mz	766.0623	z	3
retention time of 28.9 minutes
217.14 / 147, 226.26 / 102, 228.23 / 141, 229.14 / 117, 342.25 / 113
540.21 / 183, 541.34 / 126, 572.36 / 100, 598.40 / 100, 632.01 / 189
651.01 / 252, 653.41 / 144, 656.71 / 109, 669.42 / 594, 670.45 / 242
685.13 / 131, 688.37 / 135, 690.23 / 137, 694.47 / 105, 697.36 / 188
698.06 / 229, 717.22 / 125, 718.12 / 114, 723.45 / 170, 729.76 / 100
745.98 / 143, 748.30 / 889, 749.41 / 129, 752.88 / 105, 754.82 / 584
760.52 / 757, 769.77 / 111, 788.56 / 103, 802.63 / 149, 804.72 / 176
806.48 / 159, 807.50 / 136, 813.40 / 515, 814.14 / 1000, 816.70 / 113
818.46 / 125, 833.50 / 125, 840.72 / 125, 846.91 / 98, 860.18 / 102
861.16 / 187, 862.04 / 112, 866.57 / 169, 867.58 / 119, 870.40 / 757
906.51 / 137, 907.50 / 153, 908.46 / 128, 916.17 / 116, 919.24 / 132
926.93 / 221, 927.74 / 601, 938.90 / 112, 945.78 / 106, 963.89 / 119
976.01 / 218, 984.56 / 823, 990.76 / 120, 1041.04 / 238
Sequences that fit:
  ESLNNLMTMLNKTHPHFIR [0.99]
Mods: none
Calculated monoisotopic mass: 2295.1616 Da
Error: +1.5 ppm
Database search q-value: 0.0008
Organism: Caenorhabditis elegans
Residues the ladder does not order: E1-S2, L3-N4, L10-K12, H16-R19
Peaks accounted for: 217.14 = b2, 540.21 = b5-18, 572.36 = y4, 632.01 = y10^2+, 653.41 = b6-18, 669.42 = y5, 670.45 = y5 13C, 697.36 = y11^2+, 745.98 = b13^2+, 748.30 = y12^2+, 760.52 = p-18^3+, 806.48 = y6, 813.40 = y13^2+, 870.40 = y14^2+, 907.50 = y7, 926.93 = y15^2+

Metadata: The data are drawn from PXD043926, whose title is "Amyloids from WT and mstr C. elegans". The biological material was derived from Caenorhabditis elegans. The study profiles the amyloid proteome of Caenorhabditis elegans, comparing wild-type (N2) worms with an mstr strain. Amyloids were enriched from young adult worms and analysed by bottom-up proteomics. Experimental condition: strain: N2; genotype: wild type; material: whole worms; time: young adult; extract: amyloid enrichment (water-recovered, NaCl-precipitated insoluble fraction). The proteins were cleaved with trypsin. The instrument was Orbitrap Fusion Lumos, and the fragmentation method was HCD. Fragment tolerance: 0.5 m/z.